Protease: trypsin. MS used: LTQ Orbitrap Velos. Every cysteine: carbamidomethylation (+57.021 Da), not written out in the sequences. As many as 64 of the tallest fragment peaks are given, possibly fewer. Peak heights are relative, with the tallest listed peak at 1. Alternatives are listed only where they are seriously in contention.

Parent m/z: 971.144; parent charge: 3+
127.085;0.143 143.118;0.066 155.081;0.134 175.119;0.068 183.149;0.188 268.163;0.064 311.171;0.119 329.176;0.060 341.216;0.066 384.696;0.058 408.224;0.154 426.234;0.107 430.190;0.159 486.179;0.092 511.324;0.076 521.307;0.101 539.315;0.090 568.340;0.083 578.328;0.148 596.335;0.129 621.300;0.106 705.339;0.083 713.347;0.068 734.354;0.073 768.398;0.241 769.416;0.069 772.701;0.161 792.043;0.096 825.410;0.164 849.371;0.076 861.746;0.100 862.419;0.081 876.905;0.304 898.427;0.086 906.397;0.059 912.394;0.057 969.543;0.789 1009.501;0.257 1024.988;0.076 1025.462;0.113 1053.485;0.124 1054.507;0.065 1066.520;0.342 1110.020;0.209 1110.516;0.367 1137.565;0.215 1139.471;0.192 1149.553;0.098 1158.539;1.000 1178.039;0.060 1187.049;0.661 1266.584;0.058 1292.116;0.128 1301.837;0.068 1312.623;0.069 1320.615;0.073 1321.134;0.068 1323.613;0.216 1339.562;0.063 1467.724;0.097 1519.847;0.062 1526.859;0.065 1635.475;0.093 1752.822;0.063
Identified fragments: 127.09 internal-GP-CO; 143.12 a2; 155.08 internal-GP; 175.12 y1; 268.16 internal-GPI; 311.17 b4-H2O; 329.18 b4; 384.70 y8^2; 408.22 b5-H2O; 426.23 b5; 430.19 internal-DKGE; 511.32 a6; 521.31 b6-H2O; 539.32 b6; 568.34 a7; 578.33 b7-H2O; 596.34 b7; 768.40 y8; 825.41 y9; 1009.50 y11; 1024.99 y23^2; 1053.49 y24^2; 1066.52 y12; 1110.02 y25^2; 1110.52 y25^2 iso1; 1137.57 y13; 1149.55 y26-H2O^2; 1158.54 y26^2; 1178.04 y27-H2O^2; 1187.05 y27^2; 1266.58 y14; 1292.12 y29^2; 1320.62 y30^2; 1323.61 y15
Proposed sequence: GLTGPIGPP[Oxidation]GP[Oxidation]AGAP[Oxidation]GDKGEAGPSGPP[Oxidation]GPTGAR
Confidence in the match: 65%